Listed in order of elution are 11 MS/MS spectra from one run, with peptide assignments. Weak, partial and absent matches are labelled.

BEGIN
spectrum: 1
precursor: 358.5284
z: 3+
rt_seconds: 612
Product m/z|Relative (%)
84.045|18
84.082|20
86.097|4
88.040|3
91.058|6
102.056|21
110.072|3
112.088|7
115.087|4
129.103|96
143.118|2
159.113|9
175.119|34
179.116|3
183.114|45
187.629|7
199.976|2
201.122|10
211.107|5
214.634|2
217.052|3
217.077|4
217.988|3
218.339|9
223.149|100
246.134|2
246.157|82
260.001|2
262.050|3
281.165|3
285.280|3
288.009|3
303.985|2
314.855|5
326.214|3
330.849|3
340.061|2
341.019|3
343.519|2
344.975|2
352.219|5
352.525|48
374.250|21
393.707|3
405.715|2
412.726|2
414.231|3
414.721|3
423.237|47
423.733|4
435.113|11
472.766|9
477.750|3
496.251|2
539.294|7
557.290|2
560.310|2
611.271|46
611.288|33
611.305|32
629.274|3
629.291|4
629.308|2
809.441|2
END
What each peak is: 84.045 [Imm-E-H2O] | 84.082 [Imm-K-NH3] | 88.040 [Imm-D] | 102.056 [a1+] | 112.088 [Imm-R-NH3] | 175.119 [y1+] | 179.116 [y3-NH3++] | 187.629 [y3++] | 201.122 [a2+] | 211.107 [b2-H2O+] | 214.634 [y4-NH3++] | 223.149 [y4++] | 246.157 [y2+] | 352.525 [precursor-H2O+++] | 374.250 [y3+] | 405.715 [b7-H2O++] | 414.231 [y7-H2O++] | 414.721 [b7++] | 423.237 [y7++] | 472.766 [y8++] | 496.251 [b4-H2O+] | 560.310 [y5+] | 611.271 [b5-H2O+] | 629.291 [b5+]
Best candidate: EVERDAKAR (confidence 0.99)
Bonds covered: 7 of 8
Order not fixed by the main ion series: E3-R4

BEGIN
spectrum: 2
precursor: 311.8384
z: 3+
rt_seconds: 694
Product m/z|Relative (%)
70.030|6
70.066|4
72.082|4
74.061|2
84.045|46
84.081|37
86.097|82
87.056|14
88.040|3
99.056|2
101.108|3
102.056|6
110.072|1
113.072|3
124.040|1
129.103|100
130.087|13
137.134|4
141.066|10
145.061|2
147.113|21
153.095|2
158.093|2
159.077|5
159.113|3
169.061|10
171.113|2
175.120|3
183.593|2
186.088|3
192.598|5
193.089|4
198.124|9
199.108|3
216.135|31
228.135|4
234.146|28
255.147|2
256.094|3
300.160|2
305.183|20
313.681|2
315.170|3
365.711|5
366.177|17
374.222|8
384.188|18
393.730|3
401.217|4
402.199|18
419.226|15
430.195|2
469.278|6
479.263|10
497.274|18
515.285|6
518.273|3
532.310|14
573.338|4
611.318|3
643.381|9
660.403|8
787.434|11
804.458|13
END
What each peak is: 74.061 [y1++] | 84.045 [Imm-E-H2O] | 84.081 [Imm-K-NH3] | 86.097 [Imm-L/I] | 87.056 [Imm-N] | 101.108 [Imm-K] | 102.056 [a1+] | 129.103 [y1-H2O+] | 130.087 [y1-NH3+] | 145.061 [GS internal] | 147.113 [y1+] | 153.095 [y3++] | 158.093 [NA-CO internal] | 159.077 [a2+] | 169.061 [b2-H2O+] | 186.088 [NA internal] | 192.598 [b4-H2O++] | 193.089 [b4-NH3++] | 216.135 [y2-H2O+] | 228.135 [IN internal] | 234.146 [y2+] | 256.094 [b3-H2O+] | 305.183 [y3+] | 315.170 [b6++] | 365.711 [y7-NH3++] | 374.222 [y7++] | 384.188 [b4-H2O+] | 393.730 [y8-H2O++] | 401.217 [y4-H2O+] | 402.199 [b4+] | 419.226 [y4+] | 497.274 [b5-H2O+] | 515.285 [b5+] | 532.310 [y5+] | 611.318 [b6-H2O+] | 643.381 [y6-NH3+] | 660.403 [y6+] | 787.434 [y8-NH3+] | 804.458 [y8+]
Best candidate: EGSKINASK (confidence 0.99)
Bonds covered: 8 of 8
Order not fixed by the main ion series: none

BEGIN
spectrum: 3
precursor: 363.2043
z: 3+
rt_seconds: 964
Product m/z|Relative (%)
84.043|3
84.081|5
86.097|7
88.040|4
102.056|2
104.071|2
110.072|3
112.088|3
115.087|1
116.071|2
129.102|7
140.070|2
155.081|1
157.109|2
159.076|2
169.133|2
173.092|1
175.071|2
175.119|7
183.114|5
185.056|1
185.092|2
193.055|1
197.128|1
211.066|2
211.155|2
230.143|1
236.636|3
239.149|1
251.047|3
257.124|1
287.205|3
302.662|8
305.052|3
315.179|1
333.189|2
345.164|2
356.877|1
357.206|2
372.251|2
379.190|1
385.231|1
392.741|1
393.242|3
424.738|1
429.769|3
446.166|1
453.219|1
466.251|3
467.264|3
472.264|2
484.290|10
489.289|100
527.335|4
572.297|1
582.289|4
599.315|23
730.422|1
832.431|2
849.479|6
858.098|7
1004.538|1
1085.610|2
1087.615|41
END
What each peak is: 86.097 [Imm-L/I] | 88.040 [Imm-D] | 112.088 [Imm-R-NH3] | 157.109 [y1-H2O+] | 175.119 [y1+] | 236.636 [y4-NH3++] | 239.149 [b2-NH3+] | 302.662 [y5++] | 315.179 [SRA internal] | 357.206 [precursor-H2O+++] | 385.231 [y3-NH3+] | 466.251 [y8++] | 467.264 [b4-NH3+] | 472.264 [y4-NH3+] | 484.290 [b4+] | 489.289 [y4+] | 582.289 [b5-NH3+] | 599.315 [b5+] | 832.431 [y7+]
Best candidate: RVIDDSRAR (confidence 0.99)
Bonds covered: 5 of 8
Order not fixed by the main ion series: I3-D4, S6-A8

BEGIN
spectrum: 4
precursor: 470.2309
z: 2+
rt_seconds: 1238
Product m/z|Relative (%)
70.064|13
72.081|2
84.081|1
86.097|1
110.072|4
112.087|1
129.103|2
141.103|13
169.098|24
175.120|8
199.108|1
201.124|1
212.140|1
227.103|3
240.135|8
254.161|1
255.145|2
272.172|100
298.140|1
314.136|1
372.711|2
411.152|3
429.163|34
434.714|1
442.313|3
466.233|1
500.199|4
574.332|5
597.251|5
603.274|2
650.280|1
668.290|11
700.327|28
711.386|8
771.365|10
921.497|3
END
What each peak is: 70.064 [Imm-P] | 112.087 [Imm-R-NH3] | 141.103 [a2+] | 169.098 [b2+] | 175.120 [y1+] | 199.108 [PE-CO internal] | 212.140 [a3+] | 227.103 [PE internal] | 240.135 [b3+] | 254.161 [y2-H2O+] | 255.145 [y2-NH3+] | 272.172 [y2+] | 298.140 [APE internal] | 314.136 [PES internal] | 429.163 [PESD internal] | 434.714 [y8++] | 466.233 [b5+] | 597.251 [PAPESD internal] | 603.274 [y5+] | 650.280 [b7-H2O+] | 668.290 [b7+] | 700.327 [y6+] | 771.365 [y7+]
Best candidate: APAPESDPR (confidence 0.99)
Bonds covered: 7 of 8
Order not fixed by the main ion series: S6-D7

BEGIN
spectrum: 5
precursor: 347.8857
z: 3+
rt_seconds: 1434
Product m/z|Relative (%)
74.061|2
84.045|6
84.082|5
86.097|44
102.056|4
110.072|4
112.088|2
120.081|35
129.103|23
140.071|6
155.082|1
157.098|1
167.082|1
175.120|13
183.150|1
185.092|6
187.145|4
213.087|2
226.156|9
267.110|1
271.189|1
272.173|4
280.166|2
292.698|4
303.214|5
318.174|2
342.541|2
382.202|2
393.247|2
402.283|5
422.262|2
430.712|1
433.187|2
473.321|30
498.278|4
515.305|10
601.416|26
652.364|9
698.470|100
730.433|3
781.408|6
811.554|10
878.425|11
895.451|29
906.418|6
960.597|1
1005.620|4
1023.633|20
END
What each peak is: 74.061 [Imm-T] | 84.045 [Imm-E-H2O] | 84.082 [Imm-K-NH3] | 86.097 [Imm-L/I] | 102.056 [a1+] | 112.088 [Imm-R-NH3] | 175.120 [y1+] | 213.087 [b2-H2O+] | 226.156 [PK internal] | 271.189 [y7+++] | 292.698 [y5-NH3++] | 303.214 [y2+] | 402.283 [y3+] | 473.321 [y4+] | 601.416 [y5+] | 698.470 [y6+] | 811.554 [y7+]
Best candidate: ETLPKAVKR (confidence 0.99)
Bonds covered: 7 of 8
Order not fixed by the main ion series: E1-T2

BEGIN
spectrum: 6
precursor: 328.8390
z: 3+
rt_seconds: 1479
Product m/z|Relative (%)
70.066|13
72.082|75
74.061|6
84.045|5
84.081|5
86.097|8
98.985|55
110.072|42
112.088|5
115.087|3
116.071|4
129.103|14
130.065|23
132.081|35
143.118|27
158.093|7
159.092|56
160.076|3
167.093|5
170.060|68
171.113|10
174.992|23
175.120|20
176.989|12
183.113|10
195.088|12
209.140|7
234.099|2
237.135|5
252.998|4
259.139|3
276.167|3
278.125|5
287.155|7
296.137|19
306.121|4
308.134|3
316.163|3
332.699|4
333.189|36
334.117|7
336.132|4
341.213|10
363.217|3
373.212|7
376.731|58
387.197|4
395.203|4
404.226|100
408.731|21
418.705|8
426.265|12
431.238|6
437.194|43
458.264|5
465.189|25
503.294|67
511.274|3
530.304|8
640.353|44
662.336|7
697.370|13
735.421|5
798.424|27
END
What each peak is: 72.082 [Imm-V] | 74.061 [Imm-T] | 110.072 [Imm-H] | 112.088 [Imm-R-NH3] | 143.118 [VA-CO internal] | 158.093 [y1-NH3+] | 159.092 [Imm-W] | 167.093 [GH-CO internal] | 171.113 [VA internal] | 175.120 [y1+] | 195.088 [GH internal] | 209.140 [HV-CO internal] | 237.135 [HV internal] | 259.139 [y2-NH3+] | 276.167 [y2+] | 278.125 [TGH-H2O internal] | 296.137 [TGH internal] | 316.163 [y3-NH3+] | 333.189 [y3+] | 387.197 [y4-NH3+] | 395.203 [TGHV internal] | 404.226 [y4+] | 503.294 [y5+] | 640.353 [y6+] | 697.370 [y7+] | 798.424 [y8+]
Best candidate: WTGHVAGTR (confidence 0.99)
Bonds covered: 8 of 8
Order not fixed by the main ion series: none

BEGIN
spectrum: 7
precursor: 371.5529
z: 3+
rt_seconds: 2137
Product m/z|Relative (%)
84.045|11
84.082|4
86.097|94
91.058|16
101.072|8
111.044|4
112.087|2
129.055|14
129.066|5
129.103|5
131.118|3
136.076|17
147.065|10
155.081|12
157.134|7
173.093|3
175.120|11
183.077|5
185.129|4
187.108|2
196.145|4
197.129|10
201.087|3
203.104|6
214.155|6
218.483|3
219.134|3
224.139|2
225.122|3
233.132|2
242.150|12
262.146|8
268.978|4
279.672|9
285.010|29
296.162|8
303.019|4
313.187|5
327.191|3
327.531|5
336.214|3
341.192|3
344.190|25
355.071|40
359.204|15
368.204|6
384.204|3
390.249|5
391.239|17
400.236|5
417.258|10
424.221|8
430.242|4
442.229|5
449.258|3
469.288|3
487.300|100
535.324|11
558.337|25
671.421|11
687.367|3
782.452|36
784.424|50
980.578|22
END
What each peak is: 84.045 [Imm-E-H2O] | 84.082 [Imm-K-NH3] | 86.097 [Imm-L/I] | 101.072 [Imm-Q] | 112.087 [Imm-R-NH3] | 129.103 [y1-H2O+] | 157.134 [AI-CO internal] | 173.093 [a2+] | 183.077 [b2-H2O+] | 185.129 [AI internal] | 201.087 [b2+] | 214.155 [IQ-CO internal] | 242.150 [IQ internal] | 279.672 [y5++] | 296.162 [b3-H2O+] | 313.187 [AIQ internal] | 336.214 [y6++] | 341.192 [PSR internal] | 390.249 [y3+] | 391.239 [y7-H2O++] | 424.221 [b4-H2O+] | 442.229 [b4+] | 469.288 [y4-H2O+] | 487.300 [y4+] | 558.337 [y5+] | 671.421 [y6+] | 782.452 [y7-NH3+]
Best candidate: EAIQIAPSRK (confidence 0.99)
Bonds covered: 5 of 9
Order not fixed by the main ion series: E1-A2, I3-Q4, S8-K10

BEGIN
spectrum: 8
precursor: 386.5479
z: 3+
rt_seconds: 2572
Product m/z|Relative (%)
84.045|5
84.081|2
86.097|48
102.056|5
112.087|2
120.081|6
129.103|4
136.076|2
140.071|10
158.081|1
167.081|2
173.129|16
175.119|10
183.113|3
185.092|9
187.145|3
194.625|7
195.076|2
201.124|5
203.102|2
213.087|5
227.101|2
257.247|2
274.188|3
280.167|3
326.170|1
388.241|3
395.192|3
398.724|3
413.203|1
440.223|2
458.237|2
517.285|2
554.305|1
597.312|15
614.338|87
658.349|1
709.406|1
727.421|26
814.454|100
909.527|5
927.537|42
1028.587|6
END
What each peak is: 84.045 [Imm-E-H2O] | 86.097 [Imm-L/I] | 102.056 [a1+] | 112.087 [Imm-R-NH3] | 173.129 [LS-CO internal] | 175.119 [y1+] | 183.113 [LS-H2O internal] | 194.625 [y3++] | 201.124 [LS internal] | 203.102 [a2+] | 213.087 [b2-H2O+] | 227.101 [PE internal] | 326.170 [b3-H2O+] | 388.241 [y3+] | 398.724 [y7-H2O++] | 413.203 [b4-H2O+] | 440.223 [PEGR internal] | 517.285 [y4+] | 597.312 [y5-NH3+] | 614.338 [y5+] | 709.406 [y6-H2O+] | 727.421 [y6+] | 814.454 [y7+] | 909.527 [y8-H2O+] | 927.537 [y8+] | 1028.587 [y9+]
Best candidate: ETLSLPEGRR (confidence 0.99)
Bonds covered: 8 of 9
Order not fixed by the main ion series: G8-R9

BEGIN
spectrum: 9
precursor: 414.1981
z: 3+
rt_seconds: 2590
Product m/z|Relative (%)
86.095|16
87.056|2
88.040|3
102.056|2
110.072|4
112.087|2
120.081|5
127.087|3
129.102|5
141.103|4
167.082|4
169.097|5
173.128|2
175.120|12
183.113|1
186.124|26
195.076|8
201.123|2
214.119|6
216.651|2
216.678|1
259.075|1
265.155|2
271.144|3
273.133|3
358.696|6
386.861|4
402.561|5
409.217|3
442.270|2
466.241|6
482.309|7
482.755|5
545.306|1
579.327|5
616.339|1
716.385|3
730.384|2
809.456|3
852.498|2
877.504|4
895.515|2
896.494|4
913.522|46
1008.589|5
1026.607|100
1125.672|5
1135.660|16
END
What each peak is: 86.095 [Imm-L/I] | 102.056 [a1+] | 110.072 [Imm-H] | 112.087 [Imm-R-NH3] | 120.081 [Imm-F] | 175.120 [y1+] | 259.075 [b2-H2O+] | 358.696 [y5++] | 409.217 [y6++] | 466.241 [y3+] | 482.755 [y7++] | 579.327 [y4+] | 716.385 [y5+]
Best candidate: EM[+15.9949]FTHLYQR (confidence 0.99)
Bonds covered: 6 of 8
Order not fixed by the main ion series: E1-M2, Y7-Q8

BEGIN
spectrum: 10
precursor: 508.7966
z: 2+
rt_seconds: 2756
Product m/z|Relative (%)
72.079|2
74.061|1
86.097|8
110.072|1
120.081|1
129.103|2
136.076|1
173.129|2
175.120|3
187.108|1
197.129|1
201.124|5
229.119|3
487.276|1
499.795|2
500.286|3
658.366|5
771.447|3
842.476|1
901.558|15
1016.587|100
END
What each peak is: 74.061 [Imm-T] | 86.097 [Imm-L/I] | 175.120 [y1+] | 201.124 [a2+] | 229.119 [b2+] | 499.795 [precursor-H2O++] | 500.286 [precursor-NH3++] | 658.366 [y5-NH3+] | 771.447 [y6-NH3+] | 842.476 [b7+] | 901.558 [y7+] | 1016.587 [precursor+]
Best candidate: DLIRKTDR (confidence 0.60); DLISRTVGR (confidence 0.05)

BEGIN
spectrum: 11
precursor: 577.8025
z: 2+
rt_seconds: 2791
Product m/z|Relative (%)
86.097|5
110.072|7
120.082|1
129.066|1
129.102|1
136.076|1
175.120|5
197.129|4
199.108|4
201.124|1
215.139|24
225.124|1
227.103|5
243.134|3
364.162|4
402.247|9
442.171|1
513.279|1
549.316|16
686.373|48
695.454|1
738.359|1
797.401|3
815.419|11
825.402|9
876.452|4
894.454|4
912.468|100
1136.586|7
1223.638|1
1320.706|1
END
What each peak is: 86.097 [Imm-L/I] | 110.072 [Imm-H] | 120.082 [Imm-F] | 129.066 [GA internal] | 175.120 [y1+] | 199.108 [PE-CO internal] | 215.139 [a2+] | 225.124 [b2-H2O+] | 227.103 [PE internal] | 243.134 [b2+] | 364.162 [PEH internal] | 402.247 [y4+] | 513.279 [y9++] | 549.316 [y5+] | 686.373 [y6+] | 797.401 [y7-H2O+] | 815.419 [y7+] | 894.454 [y8-H2O+] | 912.468 [y8+]
Best candidate: EIPEHFGAVR (confidence 0.99)
Bonds covered: 7 of 9
Order not fixed by the main ion series: G7-V9

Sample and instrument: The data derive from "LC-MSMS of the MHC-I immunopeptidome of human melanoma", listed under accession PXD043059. Organism of origin: Homo sapiens. Take into account that no protease digestion was applied to these peptides. Analysis was carried out on orbitrap.